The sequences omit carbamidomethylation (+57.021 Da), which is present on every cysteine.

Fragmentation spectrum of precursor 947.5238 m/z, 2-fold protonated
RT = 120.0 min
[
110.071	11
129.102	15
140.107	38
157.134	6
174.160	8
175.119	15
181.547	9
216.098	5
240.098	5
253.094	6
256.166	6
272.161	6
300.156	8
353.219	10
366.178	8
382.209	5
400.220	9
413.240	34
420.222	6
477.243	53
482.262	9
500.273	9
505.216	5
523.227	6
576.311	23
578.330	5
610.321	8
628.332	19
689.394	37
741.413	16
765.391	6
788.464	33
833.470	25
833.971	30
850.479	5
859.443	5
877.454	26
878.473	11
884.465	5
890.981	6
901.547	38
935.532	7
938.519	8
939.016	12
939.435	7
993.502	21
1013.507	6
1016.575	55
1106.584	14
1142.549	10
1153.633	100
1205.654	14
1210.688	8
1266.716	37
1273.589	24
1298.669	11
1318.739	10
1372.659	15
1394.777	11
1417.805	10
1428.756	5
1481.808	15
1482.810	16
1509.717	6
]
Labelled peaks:
y1 +R: 175.119
y4 +GST: 420.222
y5 +G: 477.243
y6 +V: 576.311
y7 +L: 689.394
y8 +V: 788.464
y9 +I: 901.547
y10 +D: 1016.575
y11 +H: 1153.633
y12 +I: 1266.716
y13 +Q: 1394.777
y14 +S: 1481.808
y15^2 +K(prop): 833.470
y16^2 +D: 890.981
b3 +LDK(prop): 413.240
b4 +S: 500.273
b5 +Q: 628.332
b6 +I: 741.413
b7 +H: 878.473
b8 +D: 993.502
b9 +I: 1106.584
b10 +V: 1205.654
b11 +L: 1318.739
b12 +V: 1417.805
b4-H2O: 482.262
b5-H2O: 610.321
a7: 850.479
precursor-H2O^2: 938.519
precursor-NH3^2: 939.016
int SQ: 216.098
int HD: 253.094
int K(prop)S: 272.161
int DK(prop): 300.156
int IHD: 366.178
int K(prop)SQ-H2O: 382.209
int K(prop)SQ: 400.220
immonium H: 110.071
y15^2+i: 833.971
y14+i: 1482.810
Peptide: LDK(prop)SQIHDIVLVGGSTR
Certainty: 90%
Other possibilities: nothing close
Precursor error: +0.6 ppm
Matched intensity: 75%
Taxon: Homo sapiens
Residues whose order the peaks leave open: G14-T16

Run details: The study covers Escherichia coli and Homo sapiens. Experimental condition: strain: A549; material: cells; treatment: no fixation; dose: 1 mM labeling reagent; time: 30 min labeling; medium: Ham's F-12K with 10% FBS. Enzyme: trypsin. Fragment spectra were generated by HCD and measured on Orbitrap Eclipse.